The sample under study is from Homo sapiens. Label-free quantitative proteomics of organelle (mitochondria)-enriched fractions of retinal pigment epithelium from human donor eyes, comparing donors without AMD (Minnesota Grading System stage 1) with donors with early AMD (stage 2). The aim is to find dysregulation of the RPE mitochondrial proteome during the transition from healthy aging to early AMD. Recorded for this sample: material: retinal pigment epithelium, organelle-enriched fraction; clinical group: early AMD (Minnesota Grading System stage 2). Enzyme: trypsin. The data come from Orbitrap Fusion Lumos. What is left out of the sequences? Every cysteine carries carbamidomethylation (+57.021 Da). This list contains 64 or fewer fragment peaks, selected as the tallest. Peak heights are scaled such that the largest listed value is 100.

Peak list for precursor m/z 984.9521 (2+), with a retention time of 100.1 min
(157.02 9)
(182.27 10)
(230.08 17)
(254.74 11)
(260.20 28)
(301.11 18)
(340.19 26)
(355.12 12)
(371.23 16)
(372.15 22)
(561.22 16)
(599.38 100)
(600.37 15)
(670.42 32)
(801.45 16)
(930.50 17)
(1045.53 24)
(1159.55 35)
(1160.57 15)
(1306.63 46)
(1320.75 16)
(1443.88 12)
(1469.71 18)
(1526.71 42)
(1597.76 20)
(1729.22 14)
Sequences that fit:
- AANDAGYFNDEMAPIE[Methyl]VK (40%)
- AANDAGYFNDEMAPIEVK[Methyl] (30%)
The fragments leave the site open.
Fragment annotation, taking the likeliest candidate: 230.08 ND internal, 301.11 AND internal, 355.12 b4-NH3, 371.23 y3-H2O, 372.15 b4, 599.38 y5, 670.42 y6, 801.45 y7, 930.50 y8, 1045.53 y9, 1159.55 y10, 1306.63 y11, 1469.71 y12, 1526.71 y13, 1597.76 y14